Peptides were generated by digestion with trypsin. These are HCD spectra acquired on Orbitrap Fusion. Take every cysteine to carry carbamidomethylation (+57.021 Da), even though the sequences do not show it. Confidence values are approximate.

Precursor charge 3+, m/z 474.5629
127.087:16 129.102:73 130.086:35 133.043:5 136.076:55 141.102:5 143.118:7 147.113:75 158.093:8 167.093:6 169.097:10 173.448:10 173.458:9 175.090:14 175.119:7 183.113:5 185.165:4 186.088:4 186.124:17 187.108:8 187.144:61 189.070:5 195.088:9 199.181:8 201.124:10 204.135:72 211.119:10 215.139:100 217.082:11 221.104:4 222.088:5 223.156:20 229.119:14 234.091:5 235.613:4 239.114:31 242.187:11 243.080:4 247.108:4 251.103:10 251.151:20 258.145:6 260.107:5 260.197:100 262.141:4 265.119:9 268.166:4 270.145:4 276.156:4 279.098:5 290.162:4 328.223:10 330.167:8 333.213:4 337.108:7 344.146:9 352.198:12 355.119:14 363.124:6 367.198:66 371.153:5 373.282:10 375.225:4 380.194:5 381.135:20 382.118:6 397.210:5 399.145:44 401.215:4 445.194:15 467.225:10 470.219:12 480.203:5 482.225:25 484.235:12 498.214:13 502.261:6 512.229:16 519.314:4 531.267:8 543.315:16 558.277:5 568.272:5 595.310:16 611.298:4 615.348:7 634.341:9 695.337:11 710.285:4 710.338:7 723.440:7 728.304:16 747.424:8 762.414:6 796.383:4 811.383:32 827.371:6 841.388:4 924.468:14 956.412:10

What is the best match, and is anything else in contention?
1) VCTHITDIDYGK (confidence 99%)

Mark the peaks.
  147.113 y1
  129.102 y1-H2O
  204.135 y2
  367.198 y3
  136.076 Y immonium
  399.145 internal CTH
  130.086 y1-NH3
  811.383 y7
  482.225 y4
  381.135 internal CTH-H2O
  186.124 y2-H2O
  595.310 y5
  512.229 internal CTHI
  445.194 internal TDID
  924.468 y8
  498.214 b4
  352.198 internal THI
  470.219 a4
  467.225 internal HITD
  344.146 internal DID
  187.108 y2-NH3
  531.267 y9++
  330.167 internal ITD
  710.338 y6
  827.371 b7
  260.107 b2
  480.203 b4-H2O
  133.043 C(cam) immonium
  611.298 b5